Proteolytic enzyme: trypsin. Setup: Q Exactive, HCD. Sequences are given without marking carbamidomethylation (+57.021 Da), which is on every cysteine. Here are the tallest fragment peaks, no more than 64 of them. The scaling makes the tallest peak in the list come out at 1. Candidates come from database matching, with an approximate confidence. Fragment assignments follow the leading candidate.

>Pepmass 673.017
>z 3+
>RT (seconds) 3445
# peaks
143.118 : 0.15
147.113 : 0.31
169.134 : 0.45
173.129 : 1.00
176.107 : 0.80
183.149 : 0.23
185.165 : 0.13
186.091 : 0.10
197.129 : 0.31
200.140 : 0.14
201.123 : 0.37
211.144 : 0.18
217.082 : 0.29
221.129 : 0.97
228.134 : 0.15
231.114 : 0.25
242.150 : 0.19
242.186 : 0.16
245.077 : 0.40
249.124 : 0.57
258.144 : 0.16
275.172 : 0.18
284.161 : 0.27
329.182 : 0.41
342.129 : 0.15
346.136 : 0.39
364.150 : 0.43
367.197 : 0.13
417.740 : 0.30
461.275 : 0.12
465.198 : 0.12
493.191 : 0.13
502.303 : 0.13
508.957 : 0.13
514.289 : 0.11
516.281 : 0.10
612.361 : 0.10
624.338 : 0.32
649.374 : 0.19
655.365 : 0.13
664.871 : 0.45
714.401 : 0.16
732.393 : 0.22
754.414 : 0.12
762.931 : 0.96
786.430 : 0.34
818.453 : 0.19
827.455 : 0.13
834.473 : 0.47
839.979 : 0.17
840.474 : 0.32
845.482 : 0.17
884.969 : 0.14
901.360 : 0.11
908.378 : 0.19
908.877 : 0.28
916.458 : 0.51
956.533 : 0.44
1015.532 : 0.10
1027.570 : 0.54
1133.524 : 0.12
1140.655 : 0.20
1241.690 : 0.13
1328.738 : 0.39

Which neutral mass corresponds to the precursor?
First m/z − 1.00728, then × 3: 2016.029 Da.

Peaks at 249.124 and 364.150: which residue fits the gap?
A residue mass of 115.027, that of aspartate (D), matches the observed gap of 115.026.

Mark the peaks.
147.11 y(1), 275.17 y(2), 502.30 y(4), 649.37 y(5), 786.43 y(6), 956.53 y(8), 1027.57 y(9), 514.29 y(9)^2, 1140.66 y(10), 1241.69 y(11), 1328.74 y(12), 664.87 y(12)^2, 714.40 y(13)^2, 762.93 y(14)^2, 827.46 y(15)^2, 884.97 y(16)^2, 249.12 b(2), 364.15 b(3), 493.19 b(4), 258.14 y(2)-17, 754.41 y(14)-17^2, 818.45 y(15)-18^2, 231.11 b(2)-18, 346.14 b(3)-18, 221.13 a(2), 465.20 a(4), 169.13 PV-28 internal, 197.13 PV internal, 200.14 NI-28 internal, 217.08 TD internal, 228.13 NI internal, 242.15 IQ internal, 245.08 DE internal, 284.16 PVS internal, 342.13 DEP internal

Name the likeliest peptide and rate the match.
FTDEPVSTLAGLHFNIQK, probability 0.99

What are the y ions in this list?
y1, y2, y4, y5, y6, y8, y9, y10, y11, y12, y13, y14, y15 and y16.

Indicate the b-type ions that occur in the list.
b2, b3 and b4.

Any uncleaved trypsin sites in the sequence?
Count: 0.

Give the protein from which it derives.
KASH domain-containing protein (PSYICH_LOCUS12718, A0A9P0D983), residues 5888 to 5905.